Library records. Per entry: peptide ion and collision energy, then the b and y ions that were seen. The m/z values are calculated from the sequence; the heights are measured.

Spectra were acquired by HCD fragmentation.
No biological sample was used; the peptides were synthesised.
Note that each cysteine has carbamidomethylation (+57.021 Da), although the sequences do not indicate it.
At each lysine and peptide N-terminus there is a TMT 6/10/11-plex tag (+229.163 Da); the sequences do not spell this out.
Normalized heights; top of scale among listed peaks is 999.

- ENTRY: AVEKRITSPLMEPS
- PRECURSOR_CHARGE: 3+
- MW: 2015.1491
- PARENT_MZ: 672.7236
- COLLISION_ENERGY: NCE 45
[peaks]
106.05 | 70 = y1
203.10 | 999 = y2
301.21 | 240 = b1
400.28 | 80 = b2
443.79 | 30 = b4++
521.84 | 50 = b5++
529.32 | 70 = b3
578.38 | 10 = b6++
628.91 | 30 = b7++
672.42 | 30 = b8++
673.32 | 170 = y6
720.95 | 40 = b9++
777.49 | 50 = b10++
END

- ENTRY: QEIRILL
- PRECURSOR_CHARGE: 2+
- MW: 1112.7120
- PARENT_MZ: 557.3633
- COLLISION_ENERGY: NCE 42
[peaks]
132.10 | 110 = y1
245.19 | 170 = y2
358.23 | 390 = b1
378.73 | 709 = b4++
435.27 | 160 = b5++
487.27 | 999 = b2
491.82 | 80 = b6++
514.37 | 210 = y4
600.36 | 310 = b3
627.46 | 380 = y5
756.50 | 90 = y6
END

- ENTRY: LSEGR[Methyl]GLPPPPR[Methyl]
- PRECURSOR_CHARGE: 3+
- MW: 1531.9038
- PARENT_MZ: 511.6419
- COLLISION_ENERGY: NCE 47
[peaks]
189.13 | 460 = y1
240.65 | 100 = y4++
286.19 | 80 = y2
289.18 | 70 = y5++
343.25 | 160 = b1
383.24 | 230 = y3
393.74 | 70 = b5++
422.25 | 280 = b6++
430.29 | 120 = b2
478.79 | 999 = b7++
480.29 | 320 = y4
487.80 | 40 = y9++
527.32 | 110 = b8++
559.33 | 150 = b3
575.84 | 20 = b9++
577.35 | 390 = y5
595.84 | 20 = y11++
616.35 | 80 = b4
690.43 | 20 = y6
747.45 | 90 = y7
END

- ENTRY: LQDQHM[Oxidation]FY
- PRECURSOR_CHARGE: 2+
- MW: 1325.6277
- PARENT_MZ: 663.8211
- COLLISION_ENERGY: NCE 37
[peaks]
182.08 | 30 = y1
329.15 | 40 = y2
343.25 | 120 = b1
426.23 | 559 = b5++
471.31 | 130 = b2
476.18 | 20 = y3
499.75 | 120 = b6++
586.34 | 819 = b3
613.24 | 10 = y4
714.40 | 999 = b4
851.46 | 90 = b5
END

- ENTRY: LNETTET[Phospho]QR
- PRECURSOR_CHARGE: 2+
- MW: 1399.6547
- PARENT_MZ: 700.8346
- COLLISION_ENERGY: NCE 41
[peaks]
175.12 | 999 = y1
303.18 | 669 = y2
343.25 | 480 = b1
457.30 | 350 = b2
586.34 | 539 = b3
687.39 | 460 = b4
788.44 | 330 = b5
917.48 | 230 = b6
END

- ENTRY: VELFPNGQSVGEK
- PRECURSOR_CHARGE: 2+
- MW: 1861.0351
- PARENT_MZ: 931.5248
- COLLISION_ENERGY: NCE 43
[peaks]
329.24 | 310 = b1
376.28 | 220 = y1
458.28 | 999 = b2
505.32 | 50 = y2
562.34 | 230 = y3
571.37 | 410 = b3
661.41 | 60 = y4
718.43 | 160 = b4
748.44 | 80 = y5
876.50 | 10 = y6
929.53 | 10 = b6
933.52 | 40 = y7
1047.56 | 10 = y8
1144.62 | 70 = y9
END

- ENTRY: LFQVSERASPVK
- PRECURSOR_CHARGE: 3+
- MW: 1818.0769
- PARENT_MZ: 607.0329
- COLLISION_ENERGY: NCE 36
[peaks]
286.70 | 360 = y3++
330.22 | 80 = y4++
343.25 | 549 = b1
376.28 | 659 = y1
443.79 | 440 = y6++
475.34 | 200 = y2
490.32 | 280 = b2
508.31 | 70 = y7++
545.32 | 529 = b7++
551.82 | 110 = y8++
572.40 | 999 = y3
580.83 | 90 = b8++
618.38 | 480 = b3
624.35 | 170 = b9++
659.43 | 460 = y4
665.39 | 210 = y10++
672.88 | 30 = b10++
717.45 | 410 = b4
722.41 | 120 = b11++
730.47 | 390 = y5
738.92 | 779 = y11++
804.48 | 190 = b5
933.52 | 200 = b6
1089.63 | 10 = b7
1102.64 | 30 = y8
1201.71 | 30 = y9
1247.69 | 30 = b9
1329.77 | 10 = y10
1443.82 | 20 = b11
1476.84 | 10 = y11
END

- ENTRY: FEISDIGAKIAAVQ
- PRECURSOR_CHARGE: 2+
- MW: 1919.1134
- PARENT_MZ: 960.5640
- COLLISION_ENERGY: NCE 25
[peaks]
147.08 | 20 = y1
246.14 | 20 = y2
377.24 | 40 = b1
501.30 | 10 = y5
506.28 | 70 = b2
619.37 | 60 = b3
706.40 | 30 = b4
710.42 | 90 = b9++
766.96 | 200 = b10++
802.48 | 260 = b11++
821.42 | 170 = b5
838.00 | 470 = b12++
858.56 | 20 = y6
887.53 | 999 = b13++
929.60 | 10 = y7
934.51 | 70 = b6
986.62 | 70 = y8
991.53 | 20 = b7
1062.57 | 20 = b8
1099.70 | 90 = y9
1301.76 | 40 = y11
1414.85 | 20 = y12
1543.89 | 10 = y13
END

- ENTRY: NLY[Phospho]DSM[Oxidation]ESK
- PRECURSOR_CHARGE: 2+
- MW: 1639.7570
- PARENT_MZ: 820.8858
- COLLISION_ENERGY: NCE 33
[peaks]
344.21 | 719 = b1
376.28 | 350 = y1
457.30 | 360 = b2
463.31 | 569 = y2
592.35 | 220 = y3
700.33 | 200 = b3
739.39 | 110 = y4
815.35 | 999 = b4
826.42 | 460 = y5
902.39 | 70 = b5
941.44 | 70 = y6
1049.42 | 30 = b6
1178.46 | 70 = b7
1184.47 | 80 = y7
1265.50 | 30 = b8
1297.56 | 70 = y8
END